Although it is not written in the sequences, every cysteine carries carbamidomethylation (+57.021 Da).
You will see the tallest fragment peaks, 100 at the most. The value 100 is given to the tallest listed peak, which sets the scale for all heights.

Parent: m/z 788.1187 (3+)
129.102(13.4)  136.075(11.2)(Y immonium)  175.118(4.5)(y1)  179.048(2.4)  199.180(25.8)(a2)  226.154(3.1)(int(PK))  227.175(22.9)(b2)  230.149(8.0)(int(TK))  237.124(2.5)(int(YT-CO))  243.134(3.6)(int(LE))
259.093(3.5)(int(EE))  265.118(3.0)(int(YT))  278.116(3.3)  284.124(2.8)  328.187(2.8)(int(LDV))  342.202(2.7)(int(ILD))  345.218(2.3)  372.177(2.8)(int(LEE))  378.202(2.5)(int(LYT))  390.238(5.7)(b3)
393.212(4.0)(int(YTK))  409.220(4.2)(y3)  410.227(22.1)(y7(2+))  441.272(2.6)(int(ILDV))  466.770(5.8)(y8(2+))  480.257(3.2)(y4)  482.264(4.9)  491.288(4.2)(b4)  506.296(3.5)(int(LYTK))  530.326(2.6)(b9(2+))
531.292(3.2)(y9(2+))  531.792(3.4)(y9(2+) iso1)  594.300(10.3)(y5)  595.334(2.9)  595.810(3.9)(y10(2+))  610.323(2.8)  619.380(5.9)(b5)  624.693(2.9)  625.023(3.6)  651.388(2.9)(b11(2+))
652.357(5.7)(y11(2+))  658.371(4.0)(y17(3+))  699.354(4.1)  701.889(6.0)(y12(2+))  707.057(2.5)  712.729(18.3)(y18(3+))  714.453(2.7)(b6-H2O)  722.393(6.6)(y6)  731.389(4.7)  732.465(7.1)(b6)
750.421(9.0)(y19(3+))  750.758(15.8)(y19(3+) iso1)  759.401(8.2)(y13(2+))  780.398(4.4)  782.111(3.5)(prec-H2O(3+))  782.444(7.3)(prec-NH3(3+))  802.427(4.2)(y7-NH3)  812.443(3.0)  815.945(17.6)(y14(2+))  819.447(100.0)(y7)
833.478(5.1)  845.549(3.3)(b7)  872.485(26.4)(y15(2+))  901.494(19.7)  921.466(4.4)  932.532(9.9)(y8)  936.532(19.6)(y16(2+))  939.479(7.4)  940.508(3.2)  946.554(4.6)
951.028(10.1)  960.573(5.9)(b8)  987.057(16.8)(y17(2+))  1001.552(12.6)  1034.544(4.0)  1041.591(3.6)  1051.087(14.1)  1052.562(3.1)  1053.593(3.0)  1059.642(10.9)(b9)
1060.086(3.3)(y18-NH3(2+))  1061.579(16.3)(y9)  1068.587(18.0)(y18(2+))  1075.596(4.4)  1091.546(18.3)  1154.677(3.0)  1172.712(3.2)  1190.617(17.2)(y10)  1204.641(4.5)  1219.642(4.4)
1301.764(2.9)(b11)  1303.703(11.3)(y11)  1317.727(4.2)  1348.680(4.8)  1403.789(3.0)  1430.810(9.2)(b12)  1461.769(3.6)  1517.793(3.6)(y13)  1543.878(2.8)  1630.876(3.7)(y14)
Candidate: ILYTKILDVLEEIPKNAAYR
Probability: 99%
Mods: none
Formula: C110H180N26O31
Monoisotopic mass: 2361.3308 Da
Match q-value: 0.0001
Protein: NADH dehydrogenase [ubiquinone] 1 alpha subcomplex subunit 5 (NDUFA5, Q16718)
Location: 26-45
Organism: Homo sapiens
Order not shown by the fragments: A18-Y19
Probably co-isolated: APDVVIGADTIVTVGGLILEKPVDKQDAYR, charge 4, m/z 788.94; its peaks: b3 284.12, b5 482.26, y6 780.40, b10 939.48, b11 1052.56, y9 1091.55, y10 1219.64, y11 1348.68, y12 1461.77

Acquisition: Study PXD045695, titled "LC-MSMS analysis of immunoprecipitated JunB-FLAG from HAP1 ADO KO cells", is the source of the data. The sample was prepared from Homo sapiens. Conditions of this sample: strain: HAP1; material: cells; genotype: ADO knockout, transfected with JUNB-FLAG plasmid; health: chronic myelogenous leukemia derived cell line; treatment: non-targeting control siRNA; dose: 25 nM siRNA; medium: IMDM; extract: JUNB-FLAG immunoprecipitation (Flag-Trap), Arg-C digest. Acquisition details: instrument Orbitrap Eclipse, fragmentation HCD.